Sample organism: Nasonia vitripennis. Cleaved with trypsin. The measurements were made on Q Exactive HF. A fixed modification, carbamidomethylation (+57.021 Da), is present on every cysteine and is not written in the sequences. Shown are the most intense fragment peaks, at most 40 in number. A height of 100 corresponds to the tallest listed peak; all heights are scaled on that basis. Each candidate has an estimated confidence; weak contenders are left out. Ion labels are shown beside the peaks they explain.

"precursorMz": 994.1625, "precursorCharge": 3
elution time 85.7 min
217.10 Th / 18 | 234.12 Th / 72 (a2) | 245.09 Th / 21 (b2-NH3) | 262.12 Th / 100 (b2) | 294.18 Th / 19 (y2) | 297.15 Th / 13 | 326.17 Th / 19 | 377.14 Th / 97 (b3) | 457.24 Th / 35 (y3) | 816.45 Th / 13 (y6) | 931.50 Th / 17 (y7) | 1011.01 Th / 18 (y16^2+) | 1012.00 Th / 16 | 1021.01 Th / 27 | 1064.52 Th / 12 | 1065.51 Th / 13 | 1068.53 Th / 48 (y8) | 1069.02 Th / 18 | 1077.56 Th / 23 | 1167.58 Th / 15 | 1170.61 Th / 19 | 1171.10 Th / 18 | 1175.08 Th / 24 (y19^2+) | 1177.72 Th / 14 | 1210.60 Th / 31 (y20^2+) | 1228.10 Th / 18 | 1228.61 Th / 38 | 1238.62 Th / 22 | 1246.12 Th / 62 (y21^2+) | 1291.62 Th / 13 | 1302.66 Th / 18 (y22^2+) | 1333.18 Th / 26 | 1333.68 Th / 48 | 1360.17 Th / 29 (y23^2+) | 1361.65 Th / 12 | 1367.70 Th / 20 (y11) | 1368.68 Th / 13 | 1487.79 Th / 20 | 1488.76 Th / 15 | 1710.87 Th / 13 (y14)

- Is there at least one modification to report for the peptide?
  Modifications to report: none.

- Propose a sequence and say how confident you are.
  NFDIAANVDYFTNKEAVHDFLVYFK
Conf.: probable

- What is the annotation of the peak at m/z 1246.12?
  The annotation at m/z 1246.12 is y21^2+, which stands for the last 21 residues (AANVDYFTNKEAVHDFLVYFK), charge 2+.

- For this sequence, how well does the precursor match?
  The calculated m/z comes out at 994.1554, for an error of +7.2 ppm.

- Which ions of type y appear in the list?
  y2, y3, y6, y7, y8, y11, y14, y16, y19, y20, y21, y22 and y23.

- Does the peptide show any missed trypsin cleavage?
  1; cleavage was missed after K14.